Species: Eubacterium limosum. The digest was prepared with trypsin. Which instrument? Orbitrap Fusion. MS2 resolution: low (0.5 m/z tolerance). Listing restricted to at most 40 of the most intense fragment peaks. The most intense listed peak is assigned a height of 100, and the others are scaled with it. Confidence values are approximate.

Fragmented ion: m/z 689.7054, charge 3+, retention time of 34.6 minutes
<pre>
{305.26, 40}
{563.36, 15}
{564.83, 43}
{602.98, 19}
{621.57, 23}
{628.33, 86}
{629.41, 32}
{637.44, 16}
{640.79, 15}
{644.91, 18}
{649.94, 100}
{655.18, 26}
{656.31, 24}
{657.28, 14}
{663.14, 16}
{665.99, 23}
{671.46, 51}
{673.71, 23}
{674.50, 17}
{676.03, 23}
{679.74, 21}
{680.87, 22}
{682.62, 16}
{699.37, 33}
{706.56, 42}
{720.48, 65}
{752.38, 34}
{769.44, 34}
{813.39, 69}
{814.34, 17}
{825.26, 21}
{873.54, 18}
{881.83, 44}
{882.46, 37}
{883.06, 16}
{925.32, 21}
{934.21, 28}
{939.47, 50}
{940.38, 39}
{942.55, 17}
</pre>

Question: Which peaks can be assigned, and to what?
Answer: 305.26 -> y(3); 563.36 -> b(11)^2+; 564.83 -> y(11)^2+; 621.57 -> y(12)^2+; 628.33 -> y(6); 629.41 -> y(6) 13C; 640.79 -> y(13)-H2O^2+; 649.94 -> y(13)^2+; 676.03 -> b(13)-H2O^2+; 699.37 -> y(7); 706.56 -> y(14)^2+; 720.48 -> b(14)^2+; 752.38 -> b(7)-NH3; 813.39 -> y(8); 814.34 -> y(8) 13C; 825.26 -> b(16)^2+; 881.83 -> b(17)^2+; 934.21 -> y(18)^2+; 939.47 -> b(9); 940.38 -> b(9) 13C; 942.55 -> y(9)

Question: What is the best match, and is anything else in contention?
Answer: AEIENVIGLDAENAPLISAK
Match confidence: confident

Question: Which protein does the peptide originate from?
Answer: Elongation factor 4 (lepA, A0ABT5ULG5), residues 149 to 168.